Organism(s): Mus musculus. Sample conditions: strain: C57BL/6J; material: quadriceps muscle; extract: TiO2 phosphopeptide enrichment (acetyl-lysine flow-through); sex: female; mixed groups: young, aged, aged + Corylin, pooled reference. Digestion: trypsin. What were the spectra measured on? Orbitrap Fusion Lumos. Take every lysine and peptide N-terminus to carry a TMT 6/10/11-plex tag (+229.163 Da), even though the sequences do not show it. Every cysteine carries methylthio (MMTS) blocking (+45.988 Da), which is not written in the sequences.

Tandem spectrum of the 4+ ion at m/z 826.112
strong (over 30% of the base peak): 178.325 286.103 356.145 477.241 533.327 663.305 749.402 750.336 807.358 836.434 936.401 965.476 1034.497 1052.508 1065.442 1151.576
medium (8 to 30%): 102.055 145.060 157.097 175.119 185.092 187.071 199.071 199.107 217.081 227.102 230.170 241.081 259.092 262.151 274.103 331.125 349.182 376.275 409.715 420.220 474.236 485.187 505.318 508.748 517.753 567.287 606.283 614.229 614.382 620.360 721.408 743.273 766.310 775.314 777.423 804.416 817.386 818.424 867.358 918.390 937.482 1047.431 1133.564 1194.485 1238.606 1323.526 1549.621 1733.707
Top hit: VGFSQ(+0.98)SESVSGEGSPSPEEEEEGSGEGASSR [99%]
Modified residues: deamidation on Q5; Chemical formula: C130[13C]4H206N35[15N]O61; Matched intensity: 85%; Cleavages seen: 23 of 30; Protein: Periaxin (Prx, O55103); Location: 1270-1300; Protein's organism: Mus musculus
What each peak is: 102.055 -> immonium E; 145.060 -> internal SG; 157.097 -> internal SP-CO; 175.119 -> y1+; 185.092 -> internal SP; 187.071 -> internal GE; 199.071 -> internal SQ(+0.98)-H2O; 199.107 -> internal PE-CO; 217.081 -> internal SQ(+0.98); 227.102 -> internal PE; 230.170 -> cleaved tag; 241.081 -> internal EE-H2O; 259.092 -> internal EE; 262.151 -> y2+; 274.103 -> internal SGE; 331.125 -> internal SGEG; 349.182 -> y3+; 356.145 -> internal PEE; 420.220 -> y4+; 477.241 -> y5+; 485.187 -> internal PEEE; 533.327 -> b3+; 606.283 -> y6+; 614.229 -> internal PEEEE; 620.360 -> b4+; 663.305 -> y7+; 721.408 -> a5+; 743.273 -> internal PEEEEE; 749.402 -> b5+; 750.336 -> y8+; 766.310 -> y15-H2O++; 775.314 -> y15++; 807.358 -> y9+; 818.424 -> b6-H2O+; 836.434 -> b6+; 867.358 -> y17++; 918.390 -> y10-H2O+; 936.401 -> y10+; 937.482 -> a7+; 965.476 -> b7+; 1034.497 -> b8-H2O+; 1047.431 -> y11-H2O+; 1052.508 -> b8+; 1065.442 -> y11+; 1133.564 -> b9-H2O+; 1151.576 -> b9+; 1194.485 -> y12+; 1238.606 -> b10+; 1323.526 -> y13+; 1549.621 -> y15+; 1733.707 -> y17+